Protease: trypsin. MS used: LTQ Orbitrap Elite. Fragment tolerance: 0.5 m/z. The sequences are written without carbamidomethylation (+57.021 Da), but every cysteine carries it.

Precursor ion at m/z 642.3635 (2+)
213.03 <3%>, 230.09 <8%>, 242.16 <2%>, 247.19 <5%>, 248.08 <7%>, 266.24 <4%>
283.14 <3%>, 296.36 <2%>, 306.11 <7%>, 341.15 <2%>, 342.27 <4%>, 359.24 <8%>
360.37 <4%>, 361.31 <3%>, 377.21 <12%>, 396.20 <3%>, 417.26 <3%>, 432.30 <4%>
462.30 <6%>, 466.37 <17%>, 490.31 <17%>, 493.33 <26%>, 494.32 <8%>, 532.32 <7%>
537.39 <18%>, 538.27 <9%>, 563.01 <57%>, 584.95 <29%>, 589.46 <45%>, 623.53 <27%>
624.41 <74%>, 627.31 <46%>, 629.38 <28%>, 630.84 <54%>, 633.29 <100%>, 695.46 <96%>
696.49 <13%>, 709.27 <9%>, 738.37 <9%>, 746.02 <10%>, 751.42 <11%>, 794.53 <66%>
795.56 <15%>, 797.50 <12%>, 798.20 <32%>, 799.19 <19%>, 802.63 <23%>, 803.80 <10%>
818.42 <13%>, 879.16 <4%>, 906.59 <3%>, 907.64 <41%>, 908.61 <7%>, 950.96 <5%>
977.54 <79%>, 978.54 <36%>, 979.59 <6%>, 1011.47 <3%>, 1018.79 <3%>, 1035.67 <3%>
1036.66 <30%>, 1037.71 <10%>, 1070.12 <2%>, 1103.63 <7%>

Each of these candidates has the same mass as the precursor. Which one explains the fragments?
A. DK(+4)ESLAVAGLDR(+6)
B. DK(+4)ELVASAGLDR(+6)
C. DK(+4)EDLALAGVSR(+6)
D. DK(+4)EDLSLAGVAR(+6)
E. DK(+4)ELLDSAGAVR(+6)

B = DK(+4)ELVASAGLDR(+6). How many b and y ions does each candidate match? 11 for A, 16 for B, 6 for C, 7 for D and 10 for E.

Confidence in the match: 99%
What each peak is: y2 (296.36), y4 (466.37), y5 (537.39), y6 (624.41), y7 (695.46), y8 (794.53), y9 (907.64), y10 (1036.66), y11++ (584.95), b2 (248.08), b3 (377.21), b4 (490.31), b5 (589.46), b8 (818.42), b11 (1103.63), y10-H2O (1018.79), b2-H2O (230.09), b3-H2O (359.24), a4 (462.30), precursor-H2O++ (633.29), y5 isotope (538.27), y7 isotope (696.49), y8 isotope (795.56), y9 isotope (908.61), y10 isotope (1037.71)